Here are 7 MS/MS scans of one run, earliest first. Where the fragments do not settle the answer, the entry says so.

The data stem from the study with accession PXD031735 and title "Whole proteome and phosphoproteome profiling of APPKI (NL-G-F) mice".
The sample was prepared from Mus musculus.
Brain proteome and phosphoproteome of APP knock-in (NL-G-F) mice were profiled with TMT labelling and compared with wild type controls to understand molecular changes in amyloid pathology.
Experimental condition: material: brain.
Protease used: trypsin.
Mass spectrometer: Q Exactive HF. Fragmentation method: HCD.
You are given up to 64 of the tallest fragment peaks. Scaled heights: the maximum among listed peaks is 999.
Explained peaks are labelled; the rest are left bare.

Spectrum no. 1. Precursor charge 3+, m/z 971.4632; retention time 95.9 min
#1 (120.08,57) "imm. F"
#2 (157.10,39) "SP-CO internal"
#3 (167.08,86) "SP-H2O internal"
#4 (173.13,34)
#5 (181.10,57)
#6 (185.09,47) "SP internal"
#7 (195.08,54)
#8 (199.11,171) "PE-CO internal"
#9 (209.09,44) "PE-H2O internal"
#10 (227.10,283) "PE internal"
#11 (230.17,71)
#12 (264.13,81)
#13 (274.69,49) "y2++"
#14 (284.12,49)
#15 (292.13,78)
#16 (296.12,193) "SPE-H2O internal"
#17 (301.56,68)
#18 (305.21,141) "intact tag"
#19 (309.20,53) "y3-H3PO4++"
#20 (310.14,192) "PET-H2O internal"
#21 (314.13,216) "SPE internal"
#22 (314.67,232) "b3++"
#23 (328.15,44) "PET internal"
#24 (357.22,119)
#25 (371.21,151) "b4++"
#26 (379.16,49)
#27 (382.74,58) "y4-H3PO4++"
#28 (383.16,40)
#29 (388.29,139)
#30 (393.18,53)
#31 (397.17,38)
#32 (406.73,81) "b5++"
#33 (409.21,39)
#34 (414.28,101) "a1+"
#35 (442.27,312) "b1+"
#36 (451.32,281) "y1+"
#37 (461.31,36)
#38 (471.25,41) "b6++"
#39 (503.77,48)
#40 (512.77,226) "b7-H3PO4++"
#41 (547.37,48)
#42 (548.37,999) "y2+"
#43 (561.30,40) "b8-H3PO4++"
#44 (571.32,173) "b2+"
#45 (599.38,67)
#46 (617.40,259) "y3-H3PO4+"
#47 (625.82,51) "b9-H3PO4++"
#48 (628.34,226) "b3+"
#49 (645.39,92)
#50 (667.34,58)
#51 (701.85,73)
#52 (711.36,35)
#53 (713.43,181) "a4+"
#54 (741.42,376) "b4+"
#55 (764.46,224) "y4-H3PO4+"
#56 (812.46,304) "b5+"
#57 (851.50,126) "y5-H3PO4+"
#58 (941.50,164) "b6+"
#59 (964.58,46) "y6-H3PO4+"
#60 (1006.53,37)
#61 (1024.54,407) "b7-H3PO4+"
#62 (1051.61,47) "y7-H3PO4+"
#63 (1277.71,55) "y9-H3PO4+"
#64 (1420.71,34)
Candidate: [TMTpro]-HEGLAET[Phospho]PETSPESLSFS[Phospho]PK[TMTpro] selected as M+1
Confidence: firm, 99%

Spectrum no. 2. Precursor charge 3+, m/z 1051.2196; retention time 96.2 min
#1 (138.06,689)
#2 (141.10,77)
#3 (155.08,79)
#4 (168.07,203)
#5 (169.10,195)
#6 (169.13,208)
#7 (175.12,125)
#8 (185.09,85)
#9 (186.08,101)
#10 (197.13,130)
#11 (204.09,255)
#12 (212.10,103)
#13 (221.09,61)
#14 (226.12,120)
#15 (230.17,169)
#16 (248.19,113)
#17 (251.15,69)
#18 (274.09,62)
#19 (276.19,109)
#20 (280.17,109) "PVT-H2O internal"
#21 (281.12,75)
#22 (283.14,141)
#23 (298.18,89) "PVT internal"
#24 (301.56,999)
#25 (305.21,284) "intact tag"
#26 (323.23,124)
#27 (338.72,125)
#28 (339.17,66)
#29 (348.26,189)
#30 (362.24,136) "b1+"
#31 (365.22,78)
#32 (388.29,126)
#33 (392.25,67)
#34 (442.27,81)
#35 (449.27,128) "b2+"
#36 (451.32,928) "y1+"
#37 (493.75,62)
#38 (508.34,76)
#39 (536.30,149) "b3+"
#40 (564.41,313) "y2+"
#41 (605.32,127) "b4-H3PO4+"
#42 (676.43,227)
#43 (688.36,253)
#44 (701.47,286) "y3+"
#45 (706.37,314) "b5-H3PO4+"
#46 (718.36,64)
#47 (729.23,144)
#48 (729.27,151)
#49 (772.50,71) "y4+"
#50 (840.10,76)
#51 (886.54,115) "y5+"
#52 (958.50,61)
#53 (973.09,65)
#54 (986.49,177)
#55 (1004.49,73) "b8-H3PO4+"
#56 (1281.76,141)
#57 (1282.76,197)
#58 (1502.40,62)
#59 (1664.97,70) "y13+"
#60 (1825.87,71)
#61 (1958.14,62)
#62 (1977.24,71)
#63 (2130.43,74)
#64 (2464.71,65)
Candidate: [TMTpro]-GSSS[Phospho]TPNSPVTSPALTPGQ[Deamidated]INAHLK[TMTpro] selected as M+1
Confidence: speculative, 25%
Next best: [TMTpro]-GSSST[Phospho]PNSPVTSPALTPGQINAHLK[TMTpro] selected as M+2 (speculative, 25%); [TMTpro]-GSSS[Phospho]TPNSPVTSPALTPGQINAHLK[TMTpro] selected as M+2 (speculative, 15%); [TMTpro]-GSSSTPNS[Phospho]PVTSPALTPGQINAHLK[TMTpro] selected as M+2 (speculative, 15%); something unlisted (speculative, 20%)

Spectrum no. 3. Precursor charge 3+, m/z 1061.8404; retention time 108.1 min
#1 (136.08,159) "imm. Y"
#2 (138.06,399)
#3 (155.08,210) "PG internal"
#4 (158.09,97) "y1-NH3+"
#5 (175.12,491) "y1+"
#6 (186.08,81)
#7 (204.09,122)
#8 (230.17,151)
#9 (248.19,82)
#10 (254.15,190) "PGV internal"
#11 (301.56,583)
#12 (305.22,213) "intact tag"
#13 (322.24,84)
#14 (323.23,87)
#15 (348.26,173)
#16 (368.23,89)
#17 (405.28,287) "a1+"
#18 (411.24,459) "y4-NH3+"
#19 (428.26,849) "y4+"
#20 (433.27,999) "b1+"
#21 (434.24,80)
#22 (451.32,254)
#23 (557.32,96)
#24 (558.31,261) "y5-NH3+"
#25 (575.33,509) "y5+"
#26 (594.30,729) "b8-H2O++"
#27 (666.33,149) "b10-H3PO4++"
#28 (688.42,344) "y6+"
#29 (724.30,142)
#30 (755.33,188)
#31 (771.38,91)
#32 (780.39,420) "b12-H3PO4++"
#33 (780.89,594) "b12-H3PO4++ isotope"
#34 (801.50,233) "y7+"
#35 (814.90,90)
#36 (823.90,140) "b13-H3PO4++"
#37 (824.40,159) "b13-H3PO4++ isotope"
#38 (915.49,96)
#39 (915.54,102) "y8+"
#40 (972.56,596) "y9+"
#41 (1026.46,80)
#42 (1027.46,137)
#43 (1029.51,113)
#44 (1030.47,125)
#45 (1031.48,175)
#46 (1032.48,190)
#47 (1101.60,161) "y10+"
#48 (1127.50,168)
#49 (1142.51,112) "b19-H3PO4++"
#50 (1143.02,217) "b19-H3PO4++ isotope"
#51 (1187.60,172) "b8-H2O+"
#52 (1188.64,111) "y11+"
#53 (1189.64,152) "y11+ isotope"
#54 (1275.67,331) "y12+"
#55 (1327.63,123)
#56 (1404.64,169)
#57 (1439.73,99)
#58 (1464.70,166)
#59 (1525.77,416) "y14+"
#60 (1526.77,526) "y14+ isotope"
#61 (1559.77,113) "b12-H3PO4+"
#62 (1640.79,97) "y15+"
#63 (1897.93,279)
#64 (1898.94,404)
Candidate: [TMTpro]-QPSRESTDGS[Phospho]IN[Deamidated]SYSSEGNLIFPGVR selected as M+1
Confidence: good, 90%

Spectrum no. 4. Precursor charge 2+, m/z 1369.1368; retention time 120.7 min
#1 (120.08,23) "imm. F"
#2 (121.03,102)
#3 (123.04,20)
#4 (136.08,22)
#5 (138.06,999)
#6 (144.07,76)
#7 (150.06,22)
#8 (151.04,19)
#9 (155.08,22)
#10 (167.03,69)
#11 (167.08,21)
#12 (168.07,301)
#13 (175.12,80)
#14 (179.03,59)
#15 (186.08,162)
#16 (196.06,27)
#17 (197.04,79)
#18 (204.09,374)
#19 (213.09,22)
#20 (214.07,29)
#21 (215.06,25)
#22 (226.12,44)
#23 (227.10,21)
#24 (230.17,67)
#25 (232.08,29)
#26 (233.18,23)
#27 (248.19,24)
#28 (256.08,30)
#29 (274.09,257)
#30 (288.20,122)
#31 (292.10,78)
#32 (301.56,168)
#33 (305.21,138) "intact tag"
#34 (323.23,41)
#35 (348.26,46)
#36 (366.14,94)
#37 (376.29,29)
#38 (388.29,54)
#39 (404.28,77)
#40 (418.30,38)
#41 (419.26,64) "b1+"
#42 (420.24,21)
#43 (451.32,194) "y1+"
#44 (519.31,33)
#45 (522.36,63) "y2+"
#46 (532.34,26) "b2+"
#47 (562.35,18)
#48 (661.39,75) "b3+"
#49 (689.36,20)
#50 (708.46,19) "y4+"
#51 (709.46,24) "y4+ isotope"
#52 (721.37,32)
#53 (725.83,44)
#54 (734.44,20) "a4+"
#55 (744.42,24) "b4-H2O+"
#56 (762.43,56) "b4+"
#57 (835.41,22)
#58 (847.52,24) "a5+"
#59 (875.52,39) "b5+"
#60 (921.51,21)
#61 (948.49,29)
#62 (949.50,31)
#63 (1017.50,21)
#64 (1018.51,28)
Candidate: [TMTpro]-NLETLPSFS[Phospho]S[Phospho]DEEDSVAK[TMTpro] selected as M+1
Confidence: speculative, 30%
Next best: [TMTpro]-NLETLPS[Phospho]FSS[Phospho]DEEDSVAK[TMTpro] selected as M+1 (speculative, 25%); [TMTpro]-NLETLPS[Phospho]FS[Phospho]SDEEDSVAK[TMTpro] selected as M+1 (speculative, 20%); [TMTpro]-NLETLPSFSS[Phospho]DEEDS[Phospho]VAK[TMTpro] selected as M+1 (speculative, 5%); something unlisted (speculative, 20%)

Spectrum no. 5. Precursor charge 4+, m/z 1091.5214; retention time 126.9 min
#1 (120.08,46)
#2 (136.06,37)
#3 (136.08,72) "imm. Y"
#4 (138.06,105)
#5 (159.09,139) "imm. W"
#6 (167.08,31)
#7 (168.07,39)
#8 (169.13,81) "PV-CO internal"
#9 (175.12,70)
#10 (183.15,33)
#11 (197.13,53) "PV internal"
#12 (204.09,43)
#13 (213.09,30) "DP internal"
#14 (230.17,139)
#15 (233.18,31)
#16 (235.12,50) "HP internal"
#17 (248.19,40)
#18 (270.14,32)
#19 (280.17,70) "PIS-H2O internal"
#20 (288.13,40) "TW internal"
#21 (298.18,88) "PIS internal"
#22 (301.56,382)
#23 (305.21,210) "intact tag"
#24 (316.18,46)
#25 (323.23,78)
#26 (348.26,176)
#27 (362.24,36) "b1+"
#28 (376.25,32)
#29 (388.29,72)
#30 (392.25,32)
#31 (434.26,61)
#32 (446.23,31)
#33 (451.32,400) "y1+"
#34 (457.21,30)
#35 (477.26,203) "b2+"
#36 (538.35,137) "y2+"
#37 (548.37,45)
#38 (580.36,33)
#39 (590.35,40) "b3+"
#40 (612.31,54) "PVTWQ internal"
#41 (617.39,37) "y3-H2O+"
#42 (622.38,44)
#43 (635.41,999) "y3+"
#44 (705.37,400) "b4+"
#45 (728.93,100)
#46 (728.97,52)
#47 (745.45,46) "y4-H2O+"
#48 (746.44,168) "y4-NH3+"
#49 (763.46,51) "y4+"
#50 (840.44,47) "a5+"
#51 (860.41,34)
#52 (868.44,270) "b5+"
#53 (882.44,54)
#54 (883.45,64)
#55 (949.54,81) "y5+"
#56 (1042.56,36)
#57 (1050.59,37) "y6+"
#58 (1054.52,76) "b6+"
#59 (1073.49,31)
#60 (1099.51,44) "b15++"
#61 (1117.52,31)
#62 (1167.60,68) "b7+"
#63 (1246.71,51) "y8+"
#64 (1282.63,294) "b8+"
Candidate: [TMTpro]-GDLDYWLDPAT[Phospho]WHSRETS[Phospho]PISSHPVTWQPSK[TMTpro] selected as M+1
Confidence: speculative, 20%
Next best: [TMTpro]-GDLDYWLDPATWHS[Phospho]RETS[Phospho]PISSHPVTWQPSK[TMTpro] selected as M+1 (speculative, 15%); [TMTpro]-GDLDYWLDPATWHSRETS[Phospho]PIS[Phospho]SHPVTWQPSK[TMTpro] selected as M+1 (speculative, 5%); [TMTpro]-GDLDYWLDPATWHSRETS[Phospho]PISS[Phospho]HPVTWQPSK[TMTpro] selected as M+1 (speculative, 5%); something unlisted (tentative, 55%)

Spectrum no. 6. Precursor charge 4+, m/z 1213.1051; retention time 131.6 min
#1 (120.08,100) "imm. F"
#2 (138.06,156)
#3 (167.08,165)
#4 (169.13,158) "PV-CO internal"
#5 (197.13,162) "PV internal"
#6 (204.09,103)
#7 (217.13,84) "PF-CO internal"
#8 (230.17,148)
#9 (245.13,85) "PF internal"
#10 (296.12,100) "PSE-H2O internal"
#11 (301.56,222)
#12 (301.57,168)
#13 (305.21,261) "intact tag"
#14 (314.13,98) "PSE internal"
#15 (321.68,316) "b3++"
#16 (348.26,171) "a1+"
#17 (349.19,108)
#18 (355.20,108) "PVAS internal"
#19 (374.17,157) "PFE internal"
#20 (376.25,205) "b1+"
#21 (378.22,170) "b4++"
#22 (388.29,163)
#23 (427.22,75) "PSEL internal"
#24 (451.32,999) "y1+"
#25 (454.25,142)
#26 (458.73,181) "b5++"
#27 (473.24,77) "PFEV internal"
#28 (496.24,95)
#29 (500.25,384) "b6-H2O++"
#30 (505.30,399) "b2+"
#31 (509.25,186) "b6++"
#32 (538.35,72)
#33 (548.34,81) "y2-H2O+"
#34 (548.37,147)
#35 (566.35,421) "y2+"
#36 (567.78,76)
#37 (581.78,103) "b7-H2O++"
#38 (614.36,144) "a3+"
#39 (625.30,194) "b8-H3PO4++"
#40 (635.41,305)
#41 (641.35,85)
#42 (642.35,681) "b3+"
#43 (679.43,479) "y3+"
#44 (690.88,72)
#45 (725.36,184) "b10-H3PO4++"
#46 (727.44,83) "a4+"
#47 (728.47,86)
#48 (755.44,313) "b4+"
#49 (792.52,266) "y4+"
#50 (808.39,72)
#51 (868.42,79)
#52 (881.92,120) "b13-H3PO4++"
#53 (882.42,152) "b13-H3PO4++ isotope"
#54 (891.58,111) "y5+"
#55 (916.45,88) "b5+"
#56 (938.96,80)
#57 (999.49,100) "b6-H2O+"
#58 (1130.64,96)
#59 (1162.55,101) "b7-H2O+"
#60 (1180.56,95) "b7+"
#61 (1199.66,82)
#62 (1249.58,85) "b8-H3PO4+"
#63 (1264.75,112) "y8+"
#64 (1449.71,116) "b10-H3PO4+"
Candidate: [+304.2071]-AEHIC[+58.0055]TYS[+79.9663]LSPSELPVASVEK[+304.2071]DS[+79.9663]PESPFEVIIDK[+304.2071] selected as M+2
Confidence: speculative, 25%
Next best: [+304.2071]-AEHIC[+58.0055]TYS[+79.9663]LSPSELPVASVEK[+304.2071]DSPES[+79.9663]PFEVIIDK[+304.2071] selected as M+2 (speculative, 20%); [+304.2071]-AEHIC[+58.0055]T[+79.9663]YSLSPSELPVASVEK[+304.2071]DS[+79.9663]PESPFEVIIDK[+304.2071] selected as M+2 (speculative, 10%); [+304.2071]-AEHIC[+58.0055]T[+79.9663]YSLSPSELPVASVEK[+304.2071]DSPES[+79.9663]PFEVIIDK[+304.2071] selected as M+2 (speculative, 10%); something unlisted (speculative, 35%)

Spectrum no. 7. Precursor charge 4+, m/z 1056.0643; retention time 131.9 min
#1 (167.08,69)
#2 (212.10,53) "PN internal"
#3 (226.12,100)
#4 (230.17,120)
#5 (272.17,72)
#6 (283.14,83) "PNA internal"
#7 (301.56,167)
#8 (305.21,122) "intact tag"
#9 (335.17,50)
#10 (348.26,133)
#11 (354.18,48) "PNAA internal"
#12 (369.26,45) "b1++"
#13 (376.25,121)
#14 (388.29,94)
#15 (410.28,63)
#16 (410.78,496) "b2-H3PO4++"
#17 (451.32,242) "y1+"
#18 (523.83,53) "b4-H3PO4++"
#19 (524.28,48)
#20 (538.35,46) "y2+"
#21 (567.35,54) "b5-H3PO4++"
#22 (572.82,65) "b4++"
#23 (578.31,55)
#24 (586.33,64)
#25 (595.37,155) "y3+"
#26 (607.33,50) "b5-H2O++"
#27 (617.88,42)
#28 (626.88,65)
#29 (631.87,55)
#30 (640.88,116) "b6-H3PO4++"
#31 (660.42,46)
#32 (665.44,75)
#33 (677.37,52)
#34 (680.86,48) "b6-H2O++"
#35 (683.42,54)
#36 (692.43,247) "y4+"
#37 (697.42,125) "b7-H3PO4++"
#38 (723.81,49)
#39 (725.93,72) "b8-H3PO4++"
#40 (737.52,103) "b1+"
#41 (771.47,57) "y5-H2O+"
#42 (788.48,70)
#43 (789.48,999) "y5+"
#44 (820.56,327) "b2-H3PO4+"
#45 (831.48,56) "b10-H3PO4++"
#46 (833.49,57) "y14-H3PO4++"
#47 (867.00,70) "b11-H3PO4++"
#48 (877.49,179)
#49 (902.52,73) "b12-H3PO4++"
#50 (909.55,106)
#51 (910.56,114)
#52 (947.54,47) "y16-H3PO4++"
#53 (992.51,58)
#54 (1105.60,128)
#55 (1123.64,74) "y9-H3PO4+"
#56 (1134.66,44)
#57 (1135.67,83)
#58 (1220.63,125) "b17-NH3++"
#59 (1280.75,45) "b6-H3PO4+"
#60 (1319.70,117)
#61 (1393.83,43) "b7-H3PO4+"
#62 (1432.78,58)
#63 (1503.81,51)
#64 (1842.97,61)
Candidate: [TMTpro]-K[TMTpro]T[Phospho]PESFLGPNAALVDLDSLVSRPGPT[Phospho]PPGSK[TMTpro] selected as M+1
Confidence: good, 85%
Next best: [TMTpro]-K[TMTpro]T[Phospho]PESFLGPNAALVDLDSLVS[Phospho]RPGPTPPGSK[TMTpro] selected as M+1 (speculative, 10%); [TMTpro]-K[TMTpro]T[Phospho]PESFLGPNAALVDLDS[Phospho]LVSRPGPTPPGSK[TMTpro] selected as M+1 (speculative, 5%)